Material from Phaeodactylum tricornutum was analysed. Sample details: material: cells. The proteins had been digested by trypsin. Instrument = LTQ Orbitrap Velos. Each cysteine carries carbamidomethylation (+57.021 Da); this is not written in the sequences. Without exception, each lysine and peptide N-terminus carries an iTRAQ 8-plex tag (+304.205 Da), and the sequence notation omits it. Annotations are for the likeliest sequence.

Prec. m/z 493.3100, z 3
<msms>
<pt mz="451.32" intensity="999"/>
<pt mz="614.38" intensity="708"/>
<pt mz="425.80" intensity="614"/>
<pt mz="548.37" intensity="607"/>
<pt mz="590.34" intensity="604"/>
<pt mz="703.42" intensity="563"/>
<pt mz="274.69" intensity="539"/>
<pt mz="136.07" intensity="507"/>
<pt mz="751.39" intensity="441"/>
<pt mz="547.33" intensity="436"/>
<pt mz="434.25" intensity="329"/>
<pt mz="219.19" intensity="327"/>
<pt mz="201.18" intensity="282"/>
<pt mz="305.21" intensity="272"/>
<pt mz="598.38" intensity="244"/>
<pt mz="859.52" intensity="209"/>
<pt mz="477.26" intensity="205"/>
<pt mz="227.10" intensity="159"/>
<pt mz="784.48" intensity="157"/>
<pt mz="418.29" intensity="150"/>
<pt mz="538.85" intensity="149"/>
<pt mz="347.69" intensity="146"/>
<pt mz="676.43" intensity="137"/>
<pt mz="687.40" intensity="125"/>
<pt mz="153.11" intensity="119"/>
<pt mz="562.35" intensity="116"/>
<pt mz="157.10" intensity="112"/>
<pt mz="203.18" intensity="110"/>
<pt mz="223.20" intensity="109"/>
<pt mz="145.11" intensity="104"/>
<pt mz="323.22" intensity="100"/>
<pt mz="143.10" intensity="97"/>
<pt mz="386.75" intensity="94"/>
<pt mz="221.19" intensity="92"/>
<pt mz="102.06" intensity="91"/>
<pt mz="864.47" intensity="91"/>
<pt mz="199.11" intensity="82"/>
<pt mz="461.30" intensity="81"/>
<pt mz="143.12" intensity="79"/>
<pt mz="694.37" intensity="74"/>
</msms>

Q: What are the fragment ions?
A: 451.32 (y1) | 548.37 (y2) | 274.69 (y2++) | 676.43 (y4) | 477.26 (b2) | 590.34 (b3) | 703.42 (b4) | 859.52 (b6) | 784.48 (b5-H2O) | 562.35 (a3) | 305.21 (intact tag)

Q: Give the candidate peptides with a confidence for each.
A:
* DGILVGAPK (99%)

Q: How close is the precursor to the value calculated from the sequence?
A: The theoretical m/z is 493.3115, which gives an error of -3.0 ppm.

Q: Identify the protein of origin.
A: Uncharacterized protein (PHATRDRAFT_19901, B7FXQ3), residues 168 to 176.

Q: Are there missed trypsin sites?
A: The peptide contains none.